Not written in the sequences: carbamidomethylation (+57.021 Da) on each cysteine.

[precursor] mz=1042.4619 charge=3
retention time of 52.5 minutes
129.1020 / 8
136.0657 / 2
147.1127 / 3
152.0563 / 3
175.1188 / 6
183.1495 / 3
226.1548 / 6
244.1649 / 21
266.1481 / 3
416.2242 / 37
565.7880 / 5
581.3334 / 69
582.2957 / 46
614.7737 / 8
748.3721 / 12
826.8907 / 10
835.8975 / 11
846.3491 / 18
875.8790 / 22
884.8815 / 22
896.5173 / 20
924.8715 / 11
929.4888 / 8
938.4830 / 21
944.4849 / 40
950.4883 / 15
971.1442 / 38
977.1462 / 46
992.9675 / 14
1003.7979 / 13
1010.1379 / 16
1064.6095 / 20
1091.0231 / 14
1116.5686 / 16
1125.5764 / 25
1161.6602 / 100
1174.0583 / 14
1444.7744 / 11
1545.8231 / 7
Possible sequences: {"SATRPS(ph)PS(ph)PERS(ph)STGPEPPAPTPLLAER": "40%", "SATRPS(ph)PS(ph)PERSS(ph)TGPEPPAPTPLLAER": "35%", "SATRPS(ph)PS(ph)PERSST(ph)GPEPPAPTPLLAER": "5%"}
Taxon: Homo sapiens
Measured neutral mass: 3124.364 Da
Fragment ions for the leading candidate: y1 175.1188, internal-PPA 266.1481, b4 416.2242, y11++ 581.3334, b6-H3PO4 582.2957, b11-H3PO4++ 614.7737, b8-H3PO4 846.3491, y8 896.5173, y18-H3PO4++ 929.4888, y10 1064.6095, y11 1161.6602, y14 1444.7744, y15 1545.8231

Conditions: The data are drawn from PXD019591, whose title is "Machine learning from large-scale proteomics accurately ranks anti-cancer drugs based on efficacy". Material from Homo sapiens was analysed. Recorded for this sample: material: cancer cell line. Protease used: trypsin. Spectrometer: Q Exactive Plus.